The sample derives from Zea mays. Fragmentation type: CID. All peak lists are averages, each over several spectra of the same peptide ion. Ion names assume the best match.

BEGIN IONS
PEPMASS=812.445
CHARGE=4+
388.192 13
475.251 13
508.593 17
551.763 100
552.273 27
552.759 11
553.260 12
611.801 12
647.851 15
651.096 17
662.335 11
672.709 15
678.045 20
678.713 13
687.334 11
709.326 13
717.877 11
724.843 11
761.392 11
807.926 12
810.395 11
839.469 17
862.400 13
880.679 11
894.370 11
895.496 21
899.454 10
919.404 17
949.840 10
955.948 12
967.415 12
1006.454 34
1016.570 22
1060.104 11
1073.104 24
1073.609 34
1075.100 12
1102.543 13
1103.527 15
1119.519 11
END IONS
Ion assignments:
1102.543  y9
551.763  y9++
895.496  b16++
1016.570  b18++
678.045  b18+++
1073.104  b19++
807.926  p-H2O++++
552.273  y9++ 13C
1073.609  b19++ 13C
Candidate: KLNQTLLANHTTLLDLLEIPPLMDTC[Carbamidomethyl]IR
Confidence: 60%